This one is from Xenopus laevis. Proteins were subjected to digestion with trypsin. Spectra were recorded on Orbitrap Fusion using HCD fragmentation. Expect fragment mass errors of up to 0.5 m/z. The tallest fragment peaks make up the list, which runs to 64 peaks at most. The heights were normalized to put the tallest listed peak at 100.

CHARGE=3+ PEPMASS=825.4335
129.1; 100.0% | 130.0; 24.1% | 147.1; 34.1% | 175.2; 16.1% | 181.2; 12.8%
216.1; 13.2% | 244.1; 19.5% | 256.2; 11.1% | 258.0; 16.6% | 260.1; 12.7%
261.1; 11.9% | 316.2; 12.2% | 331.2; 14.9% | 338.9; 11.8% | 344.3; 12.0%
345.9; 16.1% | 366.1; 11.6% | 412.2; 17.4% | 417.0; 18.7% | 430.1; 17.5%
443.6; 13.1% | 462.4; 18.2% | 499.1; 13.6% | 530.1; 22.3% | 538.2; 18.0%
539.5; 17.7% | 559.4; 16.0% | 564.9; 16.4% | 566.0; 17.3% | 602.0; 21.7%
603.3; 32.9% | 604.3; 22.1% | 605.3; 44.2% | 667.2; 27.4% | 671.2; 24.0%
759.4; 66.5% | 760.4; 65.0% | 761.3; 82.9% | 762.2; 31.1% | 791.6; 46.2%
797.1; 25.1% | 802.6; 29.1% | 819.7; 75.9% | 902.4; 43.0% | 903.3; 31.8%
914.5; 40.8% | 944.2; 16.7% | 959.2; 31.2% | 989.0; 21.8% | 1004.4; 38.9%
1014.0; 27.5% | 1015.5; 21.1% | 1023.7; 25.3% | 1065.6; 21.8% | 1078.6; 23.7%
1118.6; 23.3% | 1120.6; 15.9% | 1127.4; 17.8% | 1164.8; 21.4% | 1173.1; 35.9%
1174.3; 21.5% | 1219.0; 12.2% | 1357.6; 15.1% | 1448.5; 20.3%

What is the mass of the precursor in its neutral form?
The m/z less the proton mass (1.00728), all multiplied by 3, is 2473.279 Da.

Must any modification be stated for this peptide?
No modification to report.

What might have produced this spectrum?
KSTLQIDQLNTDLTAERSNAQK
Conf.: confident, 99%

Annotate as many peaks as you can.
129.1 → y1-H2O
147.1 → y1
216.1 → b2
258.0 → y2-NH3
345.9 → y3
412.2 → b4-H2O
417.0 → y7++
430.1 → b4
530.1 → y5-NH3 or a5
559.4 → y10++
602.0 → y16+++
667.2 → y12++
671.2 → b6
819.7 → precursor-H2O+++
902.4 → y16++
914.5 → b8
959.2 → y17++
1004.4 → y9
1014.0 → y18-H2O++
1164.8 → b21++ or y21-H2O++
1357.6 → b12

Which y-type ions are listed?
y1, y3, y7, y9, y10, y12, y16 and y17.